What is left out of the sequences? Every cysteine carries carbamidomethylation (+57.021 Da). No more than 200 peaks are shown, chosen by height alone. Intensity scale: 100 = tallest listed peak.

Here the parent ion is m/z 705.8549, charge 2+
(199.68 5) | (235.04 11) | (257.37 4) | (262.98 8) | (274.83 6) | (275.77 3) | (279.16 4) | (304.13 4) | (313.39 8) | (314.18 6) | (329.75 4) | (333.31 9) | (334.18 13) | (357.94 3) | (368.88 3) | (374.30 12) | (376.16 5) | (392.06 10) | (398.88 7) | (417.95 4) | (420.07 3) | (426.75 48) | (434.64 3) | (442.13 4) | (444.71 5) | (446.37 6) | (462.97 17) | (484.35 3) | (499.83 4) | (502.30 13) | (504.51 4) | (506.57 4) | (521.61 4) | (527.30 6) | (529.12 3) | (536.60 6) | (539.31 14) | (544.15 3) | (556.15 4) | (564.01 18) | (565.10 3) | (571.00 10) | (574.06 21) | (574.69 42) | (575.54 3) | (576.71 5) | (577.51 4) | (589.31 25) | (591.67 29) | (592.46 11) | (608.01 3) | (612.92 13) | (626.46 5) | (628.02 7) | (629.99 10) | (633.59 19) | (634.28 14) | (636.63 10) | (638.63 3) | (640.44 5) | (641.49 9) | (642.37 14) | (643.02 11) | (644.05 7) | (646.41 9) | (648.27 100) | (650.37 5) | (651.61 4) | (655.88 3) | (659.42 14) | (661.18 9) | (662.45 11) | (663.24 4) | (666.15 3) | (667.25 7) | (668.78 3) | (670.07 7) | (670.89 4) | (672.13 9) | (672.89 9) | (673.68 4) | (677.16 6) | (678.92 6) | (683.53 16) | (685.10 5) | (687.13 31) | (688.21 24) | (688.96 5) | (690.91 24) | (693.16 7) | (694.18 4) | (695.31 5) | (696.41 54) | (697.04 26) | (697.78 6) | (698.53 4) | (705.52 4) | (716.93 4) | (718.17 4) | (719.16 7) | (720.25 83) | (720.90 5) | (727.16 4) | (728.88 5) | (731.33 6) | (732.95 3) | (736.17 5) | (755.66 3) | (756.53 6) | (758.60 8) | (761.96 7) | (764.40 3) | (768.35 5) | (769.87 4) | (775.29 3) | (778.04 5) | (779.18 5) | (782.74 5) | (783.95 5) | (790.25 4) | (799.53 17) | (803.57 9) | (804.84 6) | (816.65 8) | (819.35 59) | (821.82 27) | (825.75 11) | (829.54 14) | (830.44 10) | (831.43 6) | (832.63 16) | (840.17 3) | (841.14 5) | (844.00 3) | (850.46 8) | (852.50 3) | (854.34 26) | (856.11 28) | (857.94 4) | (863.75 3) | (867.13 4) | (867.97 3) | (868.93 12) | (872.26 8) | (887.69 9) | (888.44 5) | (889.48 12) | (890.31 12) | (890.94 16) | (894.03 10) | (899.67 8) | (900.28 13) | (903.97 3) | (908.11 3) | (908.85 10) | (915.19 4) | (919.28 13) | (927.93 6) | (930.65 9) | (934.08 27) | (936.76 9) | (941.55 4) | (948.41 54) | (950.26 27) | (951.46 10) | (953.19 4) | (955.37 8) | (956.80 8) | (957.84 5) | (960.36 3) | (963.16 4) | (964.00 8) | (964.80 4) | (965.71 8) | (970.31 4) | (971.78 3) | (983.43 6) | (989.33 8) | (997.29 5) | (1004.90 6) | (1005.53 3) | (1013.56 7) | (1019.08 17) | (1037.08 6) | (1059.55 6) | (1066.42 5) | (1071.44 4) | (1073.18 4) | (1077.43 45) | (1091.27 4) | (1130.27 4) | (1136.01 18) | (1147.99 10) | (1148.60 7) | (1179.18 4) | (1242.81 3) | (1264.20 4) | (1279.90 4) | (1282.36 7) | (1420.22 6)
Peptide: DFAEEVMSQVKK
Confidence: 0.99
Modified residues: none | Formula: C61H99N15O21S | Calculated monoisotopic mass: 1409.6861 Da | Precursor error: +6.5 ppm | Matched intensity: 29%
Interpreted peaks: 648.27 -> y11++, 720.25 -> y6, 819.35 -> y7, 948.41 -> y8, 696.41 -> precursor-H2O++, 1077.43 -> y9, 574.69 -> y10++, 589.31 -> y5, 574.06 -> b5-H2O, 564.01 -> a5, 462.97 -> b4, 539.31 -> y9++, 334.18 -> b3, 502.30 -> y4, 374.30 -> y3, 235.04 -> a2, 262.98 -> b2

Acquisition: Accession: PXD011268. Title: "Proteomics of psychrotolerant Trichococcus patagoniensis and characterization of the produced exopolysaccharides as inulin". The sample material stems from Trichococcus patagoniensis. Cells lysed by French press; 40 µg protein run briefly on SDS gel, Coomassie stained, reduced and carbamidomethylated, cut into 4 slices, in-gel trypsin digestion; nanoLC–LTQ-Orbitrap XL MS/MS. Experimental condition: strain: DSM 18806T; material: cells; treatment: growth at 0 °C; extract: French press lysate, in-gel tryptic digest; fraction: gel slice c. Digestion was done with trypsin. Fragmentation was done with CID. Fragment m/z values are accurate only to about 0.5.